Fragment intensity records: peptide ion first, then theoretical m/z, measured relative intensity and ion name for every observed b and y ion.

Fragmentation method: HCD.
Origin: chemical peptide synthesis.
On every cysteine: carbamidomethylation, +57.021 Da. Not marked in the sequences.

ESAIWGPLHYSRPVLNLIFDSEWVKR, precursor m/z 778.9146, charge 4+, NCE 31
175.119	0.177 <y1+>
217.082	0.078 <b2+>
288.119	0.389 <b3+>
294.684	0.043 <y4++>
303.214	0.029 <y2+>
401.203	0.149 <b4+>
402.722	0.127 <y6++>
460.235	0.044 <y7++>
533.769	0.166 <y8++>
587.282	0.047 <b5+>
588.362	0.106 <y4+>
644.304	0.061 <b6+>
645.348	0.033 <b17+++>
646.854	0.039 <y10++>
717.404	0.055 <y5+>
753.739	0.081 <y18+++>
770.407	0.114 <b20+++>
804.436	0.179 <y6+>
823.785	0.250 <y20+++>
842.792	0.721 <y21+++>
854.441	0.059 <b8+>
904.818	1.000 <y22+++>
910.976	0.115 <b16++>
919.463	0.198 <y7+>
942.513	0.163 <y23+++>
966.192	0.119 <y24+++>
967.518	0.182 <b17++>
1061.576	0.141 <y17++>
1066.532	0.336 <y8+>
1179.616	0.079 <y9+>

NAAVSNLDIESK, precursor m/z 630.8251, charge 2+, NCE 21
147.113	0.014 <y1+>
186.087	0.481 <b2+>
234.145	0.075 <y2+>
257.124	0.599 <b3+>
356.193	0.426 <b4+>
363.187	0.099 <y3+>
443.225	0.046 <b5+>
453.232	0.007 <y8++>
476.271	0.043 <y4+>
502.767	0.021 <y9++>
538.285	0.078 <y10++>
557.268	0.008 <b6+>
573.804	0.045 <y11++>
591.298	0.096 <y5+>
670.352	0.030 <b7+>
704.383	0.060 <y6+>
785.379	0.020 <b8+>
818.425	0.128 <y7+>
898.463	0.037 <b9+>
905.457	1.000 <y8+>
1004.526	0.633 <y9+>
1027.505	0.026 <b10+>
1075.563	0.433 <y10+>
1146.600	0.005 <y11+>

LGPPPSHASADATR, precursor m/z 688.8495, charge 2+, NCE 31
171.113	0.014 <b2+>
175.119	0.027 <y1+>
268.166	0.057 <b3+>
276.167	0.005 <y2+>
347.204	0.124 <y3+>
365.218	0.035 <b4+>
379.203	0.013 <b8++>
414.702	0.027 <y8++>
458.218	0.019 <y9++>
462.231	0.008 <y4+>
506.744	0.113 <y10++>
533.268	0.013 <y5+>
549.303	0.005 <b6+>
555.270	0.645 <y11++>
601.794	0.003 <b13++>
603.797	1.000 <y12++>
620.300	0.052 <y6+>
632.307	0.271 <y13++>
686.362	0.021 <b7+>
691.337	0.085 <y7+>
757.399	0.011 <b8+>
828.396	0.067 <y8+>
844.431	0.003 <b9+>
915.428	0.044 <y9+>
1012.481	0.331 <y10+>
1030.495	0.026 <b11+>
1101.532	0.003 <b12+>
1109.533	0.390 <y11+>
1202.580	0.003 <b13+>
1206.586	0.012 <y12+>
1263.608	0.008 <y13+>

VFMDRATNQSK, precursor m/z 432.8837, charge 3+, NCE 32
147.113	0.229 <y1+>
234.145	0.302 <y2+>
247.144	0.086 <b2+>
362.203	0.028 <y3+>
402.720	0.162 <y7++>
460.233	0.121 <y8++>
476.246	0.041 <y4+>
525.753	1.000 <y9++>
599.288	0.985 <y10++>
648.331	0.043 <y6+>
804.432	0.014 <y7+>
919.459	0.048 <y8+>
935.440	0.005 <b8+>
1050.500	0.015 <y9+>

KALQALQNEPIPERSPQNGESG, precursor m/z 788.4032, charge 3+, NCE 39
163.071	0.622 <y2+>
200.139	0.108 <b2+>
313.223	0.114 <b3+>
441.282	0.120 <b4+>
498.777	0.156 <b9++>
512.319	0.453 <b5+>
625.403	0.495 <b6+>
652.372	0.074 <b12++>
688.290	0.071 <y7+>
753.462	0.336 <b7+>
867.505	0.215 <b8+>
931.423	0.083 <y9+>
996.547	0.339 <b9+>
1157.518	1.000 <y11+>
1367.655	0.115 <y13+>

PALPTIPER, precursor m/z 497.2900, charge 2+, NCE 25
169.097	0.547 <b2+>
175.119	0.017 <y1+>
282.181	0.537 <b3+>
356.703	0.146 <y6++>
379.234	0.018 <b4+>
401.214	0.074 <y3+>
413.245	0.187 <y7++>
448.764	0.002 <y8++>
480.282	0.004 <b5+>
514.298	0.017 <y4+>
593.366	0.014 <b6+>
615.346	0.046 <y5+>
712.399	1.000 <y6+>
819.461	0.016 <b8+>
825.483	0.117 <y7+>
896.520	0.060 <y8+>

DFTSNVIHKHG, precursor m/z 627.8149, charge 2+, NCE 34
213.098	1.000 <y2+>
263.103	0.623 <b2+>
341.193	0.306 <y3+>
364.150	0.234 <b3+>
402.727	0.070 <y7++>
446.243	0.183 <y8++>
478.252	0.506 <y4+>
496.767	0.426 <y9++>
570.301	0.239 <y10++>
590.299	0.068 <b10++>
591.336	0.447 <y5+>
664.294	0.137 <b6+>
690.405	0.204 <y6+>
804.448	0.228 <y7+>
891.480	0.355 <y8+>
992.527	0.271 <y9+>
1042.532	0.077 <b9+>